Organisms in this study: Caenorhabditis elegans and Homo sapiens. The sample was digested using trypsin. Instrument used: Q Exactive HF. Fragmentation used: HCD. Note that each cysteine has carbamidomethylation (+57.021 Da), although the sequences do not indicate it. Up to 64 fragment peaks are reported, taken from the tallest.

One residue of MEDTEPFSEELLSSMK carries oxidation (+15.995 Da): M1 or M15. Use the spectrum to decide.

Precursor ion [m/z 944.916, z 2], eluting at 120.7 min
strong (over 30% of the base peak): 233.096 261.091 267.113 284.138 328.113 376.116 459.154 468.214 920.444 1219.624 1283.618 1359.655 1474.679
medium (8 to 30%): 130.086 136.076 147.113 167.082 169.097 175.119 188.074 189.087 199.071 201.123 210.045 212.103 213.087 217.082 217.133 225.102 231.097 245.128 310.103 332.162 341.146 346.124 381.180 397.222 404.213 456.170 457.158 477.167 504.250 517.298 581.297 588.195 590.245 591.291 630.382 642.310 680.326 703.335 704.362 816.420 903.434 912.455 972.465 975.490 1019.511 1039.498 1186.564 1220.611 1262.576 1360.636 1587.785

Site assignment: M15 (MEDTEPFSEELLSSM[+15.9949]K). b2 at 261.091, y4 at 468.214 and y11 at 1283.618: consistent with M15, not with M1.

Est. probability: 99%
Assigned peaks: y1-NH3 130.086, y1 147.113, a2 233.096, b2 261.091, internal EDT-H2O 328.113, internal PFS 332.162, internal EDT 346.124, b3 376.116, y3 381.180, y4-CH4SO 404.213, b4-H2O 459.154, y4 468.214, b4 477.167, y5-CH4SO 517.298, y5 581.297, b5-H2O 588.195, internal PFSEE 590.245, y6-CH4SO 630.382, y11++ 642.310, y9 1039.498, y10 1186.564, y11-CH4SO 1219.624, y11 1283.618